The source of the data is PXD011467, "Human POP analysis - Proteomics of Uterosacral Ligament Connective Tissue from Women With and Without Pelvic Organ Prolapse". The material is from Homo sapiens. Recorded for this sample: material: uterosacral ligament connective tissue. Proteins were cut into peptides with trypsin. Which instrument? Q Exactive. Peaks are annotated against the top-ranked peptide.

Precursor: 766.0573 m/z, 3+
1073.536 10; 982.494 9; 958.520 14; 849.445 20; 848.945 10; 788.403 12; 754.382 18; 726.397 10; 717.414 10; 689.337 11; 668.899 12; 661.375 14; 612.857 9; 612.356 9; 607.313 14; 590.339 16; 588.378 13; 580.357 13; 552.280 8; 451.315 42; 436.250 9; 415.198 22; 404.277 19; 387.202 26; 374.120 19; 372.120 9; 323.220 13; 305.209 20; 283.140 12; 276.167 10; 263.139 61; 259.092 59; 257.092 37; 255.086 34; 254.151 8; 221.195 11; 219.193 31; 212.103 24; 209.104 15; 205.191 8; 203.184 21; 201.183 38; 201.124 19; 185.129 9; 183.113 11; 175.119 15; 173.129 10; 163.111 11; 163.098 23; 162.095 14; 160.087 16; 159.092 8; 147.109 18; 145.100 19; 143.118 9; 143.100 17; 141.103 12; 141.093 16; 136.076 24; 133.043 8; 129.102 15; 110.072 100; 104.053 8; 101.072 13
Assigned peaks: 175.119 [y1 +R] | 276.167 [y2 +T] | 552.280 [y4 +FE] | 689.337 [y5 +H] | 788.403 [y6 +V] | 958.520 [y8 +GI] | 1073.536 [y9 +D] | 436.250 [b1 +(+304.21)-M] | 607.313 [b3 +NG] | 754.382 [b4 +F] | 982.494 [b6 +ID] | 387.202 [y3-H2O] | 849.445 [b5-H2O] | 101.072 [immonium Q] | 104.053 [immonium M] | 110.072 [immonium H]
First choice: (+304.21)-MNGFIDQIDGIVHFETR [very strong]
Modifications: an iTRAQ 8-plex tag on the N-terminus
Formula: C95[13C]7H158N27[15N]O30S
Calculated monoisotopic mass: 2295.1625 Da
Share of listed intensity explained: 25%
Bonds covered: 11 of 16
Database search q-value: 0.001
Protein: COP9 signalosome complex subunit 4 (COPS4, Q9BT78)
Location: 348-364
Neutral mass: 2295.150 Da
Stretches of unproven order: N2-G3, I5-D6, Q7-I8, G10-I11, F14-E15